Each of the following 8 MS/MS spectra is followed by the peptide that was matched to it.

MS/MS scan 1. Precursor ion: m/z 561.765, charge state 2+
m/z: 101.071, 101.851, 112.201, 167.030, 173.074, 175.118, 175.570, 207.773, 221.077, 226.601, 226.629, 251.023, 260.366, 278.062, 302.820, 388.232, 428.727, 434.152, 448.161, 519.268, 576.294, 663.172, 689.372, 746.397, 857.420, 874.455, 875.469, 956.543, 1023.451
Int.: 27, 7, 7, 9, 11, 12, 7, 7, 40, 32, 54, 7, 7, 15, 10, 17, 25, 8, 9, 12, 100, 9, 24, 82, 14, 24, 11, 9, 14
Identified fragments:
101.071,immonium Q
175.118,y1
221.077,a2
278.062,int(C(mmts)Q)
388.232,y3
434.152,b4
519.268,y4
576.294,y5
689.372,y6
746.397,y7
857.420,y8-NH3
874.455,y8
1023.451,y9
Peptide call: VC(mmts)QGIGMVNR
Match confidence: near certain, 99%
Other possibilities: none
Formula: C44H79N15O13S3
Intensity explained: 63%

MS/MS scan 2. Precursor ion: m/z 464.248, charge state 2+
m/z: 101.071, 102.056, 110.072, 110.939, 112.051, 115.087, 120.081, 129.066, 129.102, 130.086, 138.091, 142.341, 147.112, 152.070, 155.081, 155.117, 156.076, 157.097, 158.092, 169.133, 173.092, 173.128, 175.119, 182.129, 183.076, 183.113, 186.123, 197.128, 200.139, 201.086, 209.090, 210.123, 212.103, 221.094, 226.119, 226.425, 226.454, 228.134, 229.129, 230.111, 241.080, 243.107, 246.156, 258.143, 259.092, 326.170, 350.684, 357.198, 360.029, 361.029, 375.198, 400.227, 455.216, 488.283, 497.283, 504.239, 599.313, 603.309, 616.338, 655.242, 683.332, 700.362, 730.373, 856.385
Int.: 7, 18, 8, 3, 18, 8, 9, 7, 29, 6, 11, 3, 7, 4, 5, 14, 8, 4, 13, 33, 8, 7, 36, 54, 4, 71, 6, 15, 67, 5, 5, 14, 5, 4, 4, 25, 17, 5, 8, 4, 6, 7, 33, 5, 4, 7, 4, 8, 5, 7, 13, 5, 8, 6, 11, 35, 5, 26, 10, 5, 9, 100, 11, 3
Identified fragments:
101.071,a1
102.056,immonium E
158.092,y1-NH3
169.133,int(VP-CO)
173.092,int(EA-CO)
175.119,y1
183.076,int(EA-H2O)
197.128,int(VP)
200.139,a2
201.086,int(EA)
210.123,b2-H2O
228.134,b2
229.129,y2-NH3
241.080,int(EE-H2O)
246.156,y2
259.092,int(EE)
326.170,int(PVE)
350.684,y6^2+
375.198,y3
455.216,int(PVEE)
504.239,y4
603.309,y5
683.332,y6-NH3
700.362,y6
Peptide call: QVPVEEAR
Match confidence: near certain, 99%
Other possibilities: none
Formula: C39H66N12O14
Intensity explained: 52%

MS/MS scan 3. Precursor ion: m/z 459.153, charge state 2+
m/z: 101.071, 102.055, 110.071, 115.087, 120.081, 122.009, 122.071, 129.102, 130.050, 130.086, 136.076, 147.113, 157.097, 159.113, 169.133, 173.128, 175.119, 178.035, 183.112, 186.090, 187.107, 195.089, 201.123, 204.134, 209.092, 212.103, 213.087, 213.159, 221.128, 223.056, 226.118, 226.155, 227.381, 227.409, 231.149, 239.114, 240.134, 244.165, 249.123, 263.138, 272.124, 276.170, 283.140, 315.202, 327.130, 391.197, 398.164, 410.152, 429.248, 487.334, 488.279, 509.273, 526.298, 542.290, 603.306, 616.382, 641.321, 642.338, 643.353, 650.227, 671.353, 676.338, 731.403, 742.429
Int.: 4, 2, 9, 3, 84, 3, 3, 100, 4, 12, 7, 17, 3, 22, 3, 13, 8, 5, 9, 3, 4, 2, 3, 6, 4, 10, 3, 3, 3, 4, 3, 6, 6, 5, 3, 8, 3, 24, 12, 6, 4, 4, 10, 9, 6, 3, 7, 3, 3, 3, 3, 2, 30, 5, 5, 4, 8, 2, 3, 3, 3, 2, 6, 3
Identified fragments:
101.071,immonium Q
102.055,immonium E
122.009,a1
129.102,y1-H2O
130.086,y1-NH3
147.113,y1
187.107,y2-NH3
204.134,y2
223.056,a2
410.152,y4
650.227,y6-NH3
Peptide call: C(mmts)TQEGC(mmts)GK
Match confidence: very likely, 90%
Other possibilities: none
Formula: C32H56N10O13S4
Intensity explained: 28%

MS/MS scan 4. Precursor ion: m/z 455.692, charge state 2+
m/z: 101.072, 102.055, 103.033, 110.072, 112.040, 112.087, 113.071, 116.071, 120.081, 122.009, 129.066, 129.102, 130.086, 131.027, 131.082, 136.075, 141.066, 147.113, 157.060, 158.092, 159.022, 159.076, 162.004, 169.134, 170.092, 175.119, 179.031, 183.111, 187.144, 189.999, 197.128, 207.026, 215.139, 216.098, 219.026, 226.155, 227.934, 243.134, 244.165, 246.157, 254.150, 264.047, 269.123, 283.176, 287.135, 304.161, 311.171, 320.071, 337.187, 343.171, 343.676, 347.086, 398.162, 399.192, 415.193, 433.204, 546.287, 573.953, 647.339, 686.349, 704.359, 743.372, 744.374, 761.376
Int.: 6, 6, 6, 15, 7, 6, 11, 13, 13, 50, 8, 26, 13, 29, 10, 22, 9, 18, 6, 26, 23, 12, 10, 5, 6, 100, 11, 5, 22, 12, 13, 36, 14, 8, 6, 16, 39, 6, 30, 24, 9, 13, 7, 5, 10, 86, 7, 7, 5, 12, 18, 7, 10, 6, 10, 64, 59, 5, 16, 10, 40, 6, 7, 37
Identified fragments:
102.055,immonium E
112.087,immonium R-NH3
122.009,a1
131.082,int(GT-CO)
141.066,int(GT-H2O)
158.092,y1-NH3
159.076,int(GT)
175.119,y1
179.031,a2
187.144,int(TL-CO)
197.128,int(TL-H2O)
207.026,b2
215.139,int(TL)
216.098,int(GGT)
243.134,int(LE)
264.047,b3
287.135,y2-NH3
304.161,y2
343.676,y6-H2O^2+
347.086,b4-H2O
415.193,y3-H2O
433.204,y3
546.287,y4
647.339,y5
686.349,y6-H2O
704.359,y6
743.372,y7-H2O
761.376,y7
Peptide call: C(mmts)GGTLEER
Match confidence: near certain, 99%
Other possibilities: none
Formula: C34H59N11O14S2
Intensity explained: 61%

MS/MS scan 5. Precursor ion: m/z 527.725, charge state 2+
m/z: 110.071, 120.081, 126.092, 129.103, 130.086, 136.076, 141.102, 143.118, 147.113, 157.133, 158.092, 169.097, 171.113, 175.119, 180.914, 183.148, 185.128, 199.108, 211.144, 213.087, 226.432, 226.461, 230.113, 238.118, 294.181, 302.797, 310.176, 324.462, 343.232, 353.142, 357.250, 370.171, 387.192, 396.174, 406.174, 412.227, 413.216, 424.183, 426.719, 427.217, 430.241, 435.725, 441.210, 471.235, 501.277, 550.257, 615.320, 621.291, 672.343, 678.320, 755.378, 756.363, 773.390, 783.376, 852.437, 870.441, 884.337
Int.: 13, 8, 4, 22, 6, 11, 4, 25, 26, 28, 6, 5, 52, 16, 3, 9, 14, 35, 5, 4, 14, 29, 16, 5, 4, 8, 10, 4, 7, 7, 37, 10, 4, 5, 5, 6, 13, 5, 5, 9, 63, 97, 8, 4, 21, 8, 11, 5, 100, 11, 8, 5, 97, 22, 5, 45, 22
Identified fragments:
143.118,a2
158.092,y1-NH3
171.113,b2
175.119,y1
550.257,y6
621.291,y7
678.320,y8
884.337,y10
Peptide call: AVGC(mmts)GAGSSSGR
Match confidence: very likely, 90%
Other possibilities: none
Formula: C38H67N15O16S2
Intensity explained: 14%

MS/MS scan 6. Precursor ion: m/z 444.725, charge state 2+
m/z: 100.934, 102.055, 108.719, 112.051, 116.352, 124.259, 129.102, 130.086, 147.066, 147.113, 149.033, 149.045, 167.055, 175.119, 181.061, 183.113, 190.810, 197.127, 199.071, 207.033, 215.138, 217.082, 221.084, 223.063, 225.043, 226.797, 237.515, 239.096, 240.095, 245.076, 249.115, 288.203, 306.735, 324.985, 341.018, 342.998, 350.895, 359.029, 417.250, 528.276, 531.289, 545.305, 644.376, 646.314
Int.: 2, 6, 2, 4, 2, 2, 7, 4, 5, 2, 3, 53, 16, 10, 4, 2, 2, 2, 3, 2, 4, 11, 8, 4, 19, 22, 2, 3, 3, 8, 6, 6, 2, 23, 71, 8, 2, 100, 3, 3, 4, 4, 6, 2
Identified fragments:
102.055,immonium E
175.119,y1
217.082,a2
245.076,b2
288.203,y2
417.250,y3
528.276,y4-NH3
545.305,y4
644.376,y5
Peptide call: DEVQELR
Match confidence: very likely, 90%
Other possibilities: none
Formula: C36H61N11O15
Intensity explained: 13%

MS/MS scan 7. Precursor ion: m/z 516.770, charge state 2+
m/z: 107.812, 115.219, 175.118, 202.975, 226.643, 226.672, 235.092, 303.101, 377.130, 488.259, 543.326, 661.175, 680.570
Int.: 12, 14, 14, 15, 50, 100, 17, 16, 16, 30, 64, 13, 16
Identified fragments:
175.118,y1
235.092,a2
377.130,b3
543.326,y5
Peptide call: LC(mmts)NIPLASR
Match confidence: very likely, 90%
Other possibilities: none
Formula: C43H77N13O12S2
Intensity explained: 29%

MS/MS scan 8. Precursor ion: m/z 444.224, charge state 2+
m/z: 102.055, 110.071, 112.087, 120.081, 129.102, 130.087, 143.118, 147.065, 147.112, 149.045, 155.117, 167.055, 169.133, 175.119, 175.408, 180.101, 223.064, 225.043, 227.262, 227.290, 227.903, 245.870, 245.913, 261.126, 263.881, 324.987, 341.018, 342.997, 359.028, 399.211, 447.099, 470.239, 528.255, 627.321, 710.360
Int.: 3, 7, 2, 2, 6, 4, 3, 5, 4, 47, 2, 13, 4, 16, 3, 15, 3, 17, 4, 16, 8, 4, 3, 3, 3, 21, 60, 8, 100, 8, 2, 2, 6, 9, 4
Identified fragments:
102.055,immonium E
110.071,immonium H
112.087,immonium R-NH3
175.119,y1
261.126,b2
399.211,y3
528.255,y4
627.321,y5
710.360,y6-CH4SO
Peptide call: LM(ox)VESHR
Match confidence: very likely, 85%
Other possibilities: none
Formula: C36H62N12O12S
Intensity explained: 14%

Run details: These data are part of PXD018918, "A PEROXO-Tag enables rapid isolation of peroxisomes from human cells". The sample was prepared from Homo sapiens. Sample details: strain: HEK293T; material: whole-cell lysate; extract: none (whole-cell digest); pool: Control-PEROXO and HA-PEROXO cells combined, high pH fractionated. Digestion of the proteins employed trypsin. What were the spectra measured on? Q Exactive HF-X.